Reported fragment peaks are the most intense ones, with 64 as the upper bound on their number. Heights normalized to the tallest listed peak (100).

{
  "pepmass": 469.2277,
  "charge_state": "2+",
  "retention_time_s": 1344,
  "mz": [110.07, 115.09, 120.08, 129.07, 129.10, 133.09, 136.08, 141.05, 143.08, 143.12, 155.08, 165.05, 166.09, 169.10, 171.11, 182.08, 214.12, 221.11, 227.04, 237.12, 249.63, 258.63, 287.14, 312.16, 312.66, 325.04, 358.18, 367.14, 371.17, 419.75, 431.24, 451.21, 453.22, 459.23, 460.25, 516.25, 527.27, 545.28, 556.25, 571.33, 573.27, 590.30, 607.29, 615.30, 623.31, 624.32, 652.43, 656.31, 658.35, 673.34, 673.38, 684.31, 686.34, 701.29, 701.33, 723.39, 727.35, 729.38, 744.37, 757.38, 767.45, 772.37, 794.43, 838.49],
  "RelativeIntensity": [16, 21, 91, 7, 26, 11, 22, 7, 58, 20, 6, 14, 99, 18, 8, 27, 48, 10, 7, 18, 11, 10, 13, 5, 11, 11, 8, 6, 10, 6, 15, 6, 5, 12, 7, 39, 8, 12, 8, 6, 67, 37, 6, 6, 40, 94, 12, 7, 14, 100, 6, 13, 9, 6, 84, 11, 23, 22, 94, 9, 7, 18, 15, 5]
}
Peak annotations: y1 = 166.09 | y2 = 237.12 | b3 = 358.18 | b4 = 459.23 | b5 = 516.25 | b5(2+) = 258.63 | b6 = 573.27 | b6(2+) = 287.14 | b7 = 701.33 | b8 = 772.37 | b4-18(2+) = 221.11 | b5-18(2+) = 249.63 | b6-17 = 556.25 | b7-17 = 684.31 | a4 = 431.24 | a6 = 545.28 | a7 = 673.34 | a8 = 744.37 | immonium F = 120.08
Candidate: RSNTGGQAF - 99%
PTMs: none
Mass error: -0.5 ppm
Intensity explained: 50%
Cleavages seen: 6 of 8
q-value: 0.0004
Organism: Homo sapiens

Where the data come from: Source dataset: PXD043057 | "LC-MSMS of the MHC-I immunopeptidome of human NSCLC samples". This sample is of Homo sapiens origin. Experimental condition: material: lung tumor tissue; clinical group: non-small cell lung carcinoma; extract: MHC class I immunoprecipitation (W6/32), eluted peptides. Protease digestion: not performed. Instrument | orbitrap.